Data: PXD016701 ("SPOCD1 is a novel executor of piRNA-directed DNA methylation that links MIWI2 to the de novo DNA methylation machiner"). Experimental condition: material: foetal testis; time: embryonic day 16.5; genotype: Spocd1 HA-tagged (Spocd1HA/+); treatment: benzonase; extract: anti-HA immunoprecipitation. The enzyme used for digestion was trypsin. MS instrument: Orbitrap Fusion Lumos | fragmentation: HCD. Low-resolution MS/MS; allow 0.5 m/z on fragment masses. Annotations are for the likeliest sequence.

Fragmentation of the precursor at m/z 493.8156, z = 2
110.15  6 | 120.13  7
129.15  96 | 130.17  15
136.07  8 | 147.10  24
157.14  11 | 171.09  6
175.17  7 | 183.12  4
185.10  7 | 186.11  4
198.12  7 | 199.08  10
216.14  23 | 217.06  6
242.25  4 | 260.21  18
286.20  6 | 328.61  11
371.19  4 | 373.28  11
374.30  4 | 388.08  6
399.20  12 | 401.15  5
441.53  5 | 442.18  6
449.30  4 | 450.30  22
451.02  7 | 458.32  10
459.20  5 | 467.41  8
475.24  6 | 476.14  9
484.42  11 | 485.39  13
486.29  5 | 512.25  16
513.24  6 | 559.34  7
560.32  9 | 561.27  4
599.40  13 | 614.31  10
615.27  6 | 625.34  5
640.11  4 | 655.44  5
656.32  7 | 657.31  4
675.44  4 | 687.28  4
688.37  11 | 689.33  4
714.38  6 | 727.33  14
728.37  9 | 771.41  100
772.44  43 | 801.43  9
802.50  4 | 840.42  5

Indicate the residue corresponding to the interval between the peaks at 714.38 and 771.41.
The residue matching the gap of 57.03 is glycine (G), residue mass 57.02.

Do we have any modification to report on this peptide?
No, none to report.

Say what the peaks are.
mz,ion
147.10,y1
260.21,y2
373.28,y3
599.40,y5
714.38,y6
771.41,y7
450.30,y8(2+)
216.14,b2
388.08,b4
614.31,b6
727.33,b7
840.42,b8
129.15,y1-18
198.12,b2-18
199.08,b2-17
371.19,b4-17
374.30,y3 isotope
772.44,y7 isotope

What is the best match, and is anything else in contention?
SKGDLLLLK (prob. 0.99)